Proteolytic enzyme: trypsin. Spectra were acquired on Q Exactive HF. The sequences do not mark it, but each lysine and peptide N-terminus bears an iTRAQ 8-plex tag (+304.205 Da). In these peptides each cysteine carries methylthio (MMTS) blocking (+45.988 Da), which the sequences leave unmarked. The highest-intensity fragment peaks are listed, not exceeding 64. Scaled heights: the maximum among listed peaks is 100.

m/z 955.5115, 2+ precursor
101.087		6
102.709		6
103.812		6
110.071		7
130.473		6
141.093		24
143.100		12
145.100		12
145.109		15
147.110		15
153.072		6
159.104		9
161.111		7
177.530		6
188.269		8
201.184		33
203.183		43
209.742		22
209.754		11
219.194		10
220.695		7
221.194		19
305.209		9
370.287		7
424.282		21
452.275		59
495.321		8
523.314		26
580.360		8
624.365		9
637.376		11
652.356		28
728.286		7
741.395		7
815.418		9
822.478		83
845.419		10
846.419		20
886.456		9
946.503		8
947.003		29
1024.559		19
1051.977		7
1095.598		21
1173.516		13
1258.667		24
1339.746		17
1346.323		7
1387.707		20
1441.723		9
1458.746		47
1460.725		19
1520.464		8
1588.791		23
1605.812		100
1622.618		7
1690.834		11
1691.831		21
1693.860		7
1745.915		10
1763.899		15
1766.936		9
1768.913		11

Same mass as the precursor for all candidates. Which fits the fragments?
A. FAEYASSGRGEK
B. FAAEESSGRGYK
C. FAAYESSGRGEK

A, peptide FAEYASSGRGEK.

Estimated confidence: firm, 99%
What each peak is: {"305.209": "tag ion", "424.282": "a1", "452.275": "b1", "495.321": "a2", "523.314": "b2", "580.360": "y2", "624.365": "a3", "637.376": "y3", "652.356": "b3", "815.418": "b4", "886.456": "b5", "946.503": "precursor-H2O++", "947.003": "precursor-NH3++", "1024.559": "y7", "1095.598": "y8", "1258.667": "y9", "1387.707": "y10", "1441.723": "y11-NH3", "1458.746": "y11"}